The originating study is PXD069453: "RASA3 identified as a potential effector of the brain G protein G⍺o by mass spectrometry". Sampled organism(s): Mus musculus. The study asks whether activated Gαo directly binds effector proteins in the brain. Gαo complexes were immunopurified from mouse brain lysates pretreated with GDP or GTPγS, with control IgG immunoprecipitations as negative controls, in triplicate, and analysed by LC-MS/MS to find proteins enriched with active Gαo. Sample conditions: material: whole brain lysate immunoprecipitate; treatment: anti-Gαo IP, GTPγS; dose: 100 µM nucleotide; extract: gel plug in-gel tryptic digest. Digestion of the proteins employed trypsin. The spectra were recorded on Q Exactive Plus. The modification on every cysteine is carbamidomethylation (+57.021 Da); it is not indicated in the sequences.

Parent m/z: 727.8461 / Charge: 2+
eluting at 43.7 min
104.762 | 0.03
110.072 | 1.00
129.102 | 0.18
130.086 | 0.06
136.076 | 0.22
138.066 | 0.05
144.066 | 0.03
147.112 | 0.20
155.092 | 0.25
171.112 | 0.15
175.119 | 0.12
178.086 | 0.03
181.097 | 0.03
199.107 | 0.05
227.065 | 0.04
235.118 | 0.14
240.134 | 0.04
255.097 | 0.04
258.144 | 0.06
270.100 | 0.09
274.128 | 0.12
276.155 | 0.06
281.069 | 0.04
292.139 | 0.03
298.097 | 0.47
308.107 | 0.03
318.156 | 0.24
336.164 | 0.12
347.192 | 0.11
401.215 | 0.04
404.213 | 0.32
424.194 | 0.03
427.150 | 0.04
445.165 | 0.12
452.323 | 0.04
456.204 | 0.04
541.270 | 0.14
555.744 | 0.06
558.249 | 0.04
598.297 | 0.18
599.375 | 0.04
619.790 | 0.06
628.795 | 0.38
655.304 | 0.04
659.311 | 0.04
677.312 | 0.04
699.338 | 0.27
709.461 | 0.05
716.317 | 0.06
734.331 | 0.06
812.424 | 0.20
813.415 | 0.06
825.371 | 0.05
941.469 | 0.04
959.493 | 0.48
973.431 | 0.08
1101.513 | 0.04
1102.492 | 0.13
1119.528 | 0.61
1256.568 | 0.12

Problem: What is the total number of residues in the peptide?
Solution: A total of 13 residues.

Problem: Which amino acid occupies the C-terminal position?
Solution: Lysine, symbol K.

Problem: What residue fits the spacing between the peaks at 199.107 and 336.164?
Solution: The peaks are 137.057 apart, matching histidine (H) with residue mass 137.059.

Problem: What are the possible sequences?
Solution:
- TPHCFLTGHGAEK, probability 99%

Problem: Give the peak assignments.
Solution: 147.112 [y1] | 276.155 [y2] | 347.192 [y3] | 404.213 [y4] | 541.270 [y5] | 598.297 [y6] | 699.338 [y7] | 812.424 [y8] | 959.493 [y9] | 1119.528 [y10] | 1256.568 [y11] | 628.795 [y11++] | 677.312 [y12++] | 199.107 [b2] | 336.164 [b3] | 129.102 [y1-H2O] | 130.086 [y1-NH3] | 258.144 [y2-H2O] | 941.469 [y9-H2O] | 1101.513 [y10-H2O] | 1102.492 [y10-NH3] | 619.790 [y11-H2O++] | 181.097 [b2-H2O] | 318.156 [b3-H2O] | 171.112 [a2] | 235.118 [internal PH] | 270.100 [internal HC-CO] | 298.097 [internal HC] | 308.107 [internal CF] | 445.165 [internal HCF] | 558.249 [internal HCFL] | 655.304 [internal PHCFL] | 110.072 [Imm-H]

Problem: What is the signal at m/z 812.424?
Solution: The peak at m/z 812.424 comes from y8, that is, the last 8 residues (LTGHGAEK), charge 1+.

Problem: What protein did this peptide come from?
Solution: Isoaspartyl peptidase/L-asparaginase (Asrgl1, Q8C0M9), residues 129 to 141.

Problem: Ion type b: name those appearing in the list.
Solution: b2 and b3.